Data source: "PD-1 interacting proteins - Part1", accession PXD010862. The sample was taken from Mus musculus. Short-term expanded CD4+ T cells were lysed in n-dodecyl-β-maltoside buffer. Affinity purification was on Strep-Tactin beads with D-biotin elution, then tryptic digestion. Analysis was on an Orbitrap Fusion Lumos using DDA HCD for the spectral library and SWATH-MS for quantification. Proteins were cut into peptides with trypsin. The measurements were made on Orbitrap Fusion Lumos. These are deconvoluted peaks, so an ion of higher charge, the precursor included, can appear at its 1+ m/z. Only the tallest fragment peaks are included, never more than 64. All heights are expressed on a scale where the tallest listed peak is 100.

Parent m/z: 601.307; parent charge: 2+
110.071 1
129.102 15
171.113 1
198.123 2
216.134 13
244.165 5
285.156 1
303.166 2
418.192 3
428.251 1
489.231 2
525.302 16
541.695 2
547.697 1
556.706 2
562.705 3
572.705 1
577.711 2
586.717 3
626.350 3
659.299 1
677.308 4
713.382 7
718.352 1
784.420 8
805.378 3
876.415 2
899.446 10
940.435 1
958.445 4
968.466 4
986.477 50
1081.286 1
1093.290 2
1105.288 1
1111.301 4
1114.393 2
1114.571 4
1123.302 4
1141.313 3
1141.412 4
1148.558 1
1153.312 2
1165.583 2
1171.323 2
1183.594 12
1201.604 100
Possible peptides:
* SKSDASTPPSPK (very high, 99%)
PTMs: none; Molecular formula: C50H84N14O20; Share of listed intensity explained: 80%; Bond coverage: 9 of 11; Source protein: Calnexin (Canx, P35564); Position in protein: 47-58; Organism: Mus musculus; Neutral mass: 1200.599 Da; Order not fixed by the main ion series: P9-S10, P11-K12
Fragment matches:
| m/z | ion |
|---|---|
| 129.10 | y1-H2O |
| 198.12 | b2-H2O |
| 216.13 | b2 |
| 244.17 | y2 |
| 285.16 | b3-H2O |
| 303.17 | b3 |
| 418.19 | b4 |
| 428.25 | y4 |
| 489.23 | b5 |
| 525.30 | y5 |
| 626.35 | y6 |
| 659.30 | b7-H2O |
| 677.31 | b7 |
| 713.38 | y7 |
| 784.42 | y8 |
| 899.45 | y9 |
| 940.44 | b10-H2O |
| 958.45 | b10 |
| 968.47 | y10-H2O |
| 986.48 | y10 |
| 1114.57 | y11 |
| 1201.60 | precursor |